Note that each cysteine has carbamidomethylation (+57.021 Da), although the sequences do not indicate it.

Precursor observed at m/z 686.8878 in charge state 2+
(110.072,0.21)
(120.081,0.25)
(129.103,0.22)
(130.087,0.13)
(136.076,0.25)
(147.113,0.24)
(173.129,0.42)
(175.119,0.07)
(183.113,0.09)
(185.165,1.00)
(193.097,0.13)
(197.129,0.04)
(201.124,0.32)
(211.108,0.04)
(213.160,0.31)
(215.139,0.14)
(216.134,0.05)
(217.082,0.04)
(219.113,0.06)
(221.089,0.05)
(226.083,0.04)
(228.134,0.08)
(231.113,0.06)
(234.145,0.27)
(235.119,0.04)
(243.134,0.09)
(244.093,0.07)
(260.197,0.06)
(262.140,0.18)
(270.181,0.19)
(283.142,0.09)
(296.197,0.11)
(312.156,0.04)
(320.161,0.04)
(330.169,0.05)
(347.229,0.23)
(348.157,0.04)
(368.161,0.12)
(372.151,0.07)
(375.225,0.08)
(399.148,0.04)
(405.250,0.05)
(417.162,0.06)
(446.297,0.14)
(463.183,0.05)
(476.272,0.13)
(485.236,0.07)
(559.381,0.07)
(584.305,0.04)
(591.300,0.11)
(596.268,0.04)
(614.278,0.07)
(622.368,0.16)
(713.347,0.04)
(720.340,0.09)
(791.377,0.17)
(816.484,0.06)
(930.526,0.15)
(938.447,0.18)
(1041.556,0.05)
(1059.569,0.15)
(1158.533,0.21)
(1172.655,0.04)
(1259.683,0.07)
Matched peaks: 147.113 is y1, 234.145 is y2, 347.229 is y3, 446.297 is y4, 559.381 is y5, 816.484 is y7, 930.526 is y8, 1059.569 is y9, 1172.655 is y10, 1259.683 is y11, 201.124 is b2, 129.103 is y1-H2O, 130.087 is y1-NH3, 216.134 is y2-H2O, 1041.556 is y9-H2O, 183.113 is b2-H2O, 296.197 is b3-H2O, 173.129 is a2, 372.151 is int(NEQ), 485.236 is int(NEQL)
Best match: ISIENEQLVLSK
Chance of being right: 0.99
Not ruled out: none close
Molecular formula: C60H105N15O21 | Monoisotopic mass: 1371.7609 Da | Error: +0.1 ppm | Intensity explained: 36%

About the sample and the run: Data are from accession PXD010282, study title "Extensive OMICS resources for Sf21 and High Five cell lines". Species in the dataset: Spodoptera frugiperda and Trichoplusia ni. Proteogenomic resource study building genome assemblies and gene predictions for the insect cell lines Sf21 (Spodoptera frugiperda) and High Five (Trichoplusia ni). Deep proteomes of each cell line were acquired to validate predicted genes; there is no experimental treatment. Experimental condition: strain: Sf21; material: cells; extract: tryptic peptides, high pH reversed-phase prefractionated; method: MaxQuant Andromeda peak list, HCD FTMS. The digest was prepared with trypsin. The peak lists were processed by MaxQuant, which moves fragments of known charge to their 1+ m/z.